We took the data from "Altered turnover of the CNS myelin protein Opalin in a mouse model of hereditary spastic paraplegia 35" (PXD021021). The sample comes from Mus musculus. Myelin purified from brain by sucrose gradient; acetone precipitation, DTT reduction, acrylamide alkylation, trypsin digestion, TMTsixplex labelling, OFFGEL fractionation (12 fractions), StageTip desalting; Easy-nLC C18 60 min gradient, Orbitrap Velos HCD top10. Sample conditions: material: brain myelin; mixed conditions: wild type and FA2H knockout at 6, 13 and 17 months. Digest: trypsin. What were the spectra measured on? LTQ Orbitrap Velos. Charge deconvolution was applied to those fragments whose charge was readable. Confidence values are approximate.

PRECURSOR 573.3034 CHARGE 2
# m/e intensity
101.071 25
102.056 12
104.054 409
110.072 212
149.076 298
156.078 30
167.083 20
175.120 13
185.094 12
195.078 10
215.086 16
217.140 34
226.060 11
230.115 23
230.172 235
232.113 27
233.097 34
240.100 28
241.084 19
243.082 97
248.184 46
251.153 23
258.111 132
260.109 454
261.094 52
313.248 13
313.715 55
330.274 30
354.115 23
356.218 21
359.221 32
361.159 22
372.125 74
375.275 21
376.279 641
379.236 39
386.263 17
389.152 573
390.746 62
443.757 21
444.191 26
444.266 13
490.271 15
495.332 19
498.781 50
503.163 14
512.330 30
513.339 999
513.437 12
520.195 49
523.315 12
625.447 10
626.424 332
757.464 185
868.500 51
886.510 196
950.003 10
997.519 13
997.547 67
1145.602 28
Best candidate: MQEMLHK[TMT6plex]
Estimated probability: 0.98
Mods: a TMT 6/10/11-plex tag on K7; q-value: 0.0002; Protein: Septin-4 (Septin4, P28661); Location: 463-469; Taxon: Mus musculus; Precursor neutral mass: 1144.592 Da
Marked peaks:
376.279,y1
513.339,y2
626.424,y3
757.464,y4
379.236,y4^2+
886.510,y5
443.757,y5^2+
260.109,b2
389.152,b3
520.195,b4
495.332,y2-H2O
868.500,y5-H2O
997.547,y6-NH3
498.781,y6-H2O^2+
243.082,b2-NH3
372.125,b3-NH3
503.163,b4-NH3
232.113,a2
361.159,a3
230.115,int. QE-CO
233.097,int. EM-CO
240.100,int. QE-H2O
251.153,int. LH
258.111,int. QE
261.094,int. EM
101.071,Imm-Q
102.056,Imm-E
104.054,Imm-M
110.072,Imm-H
230.172,intact tag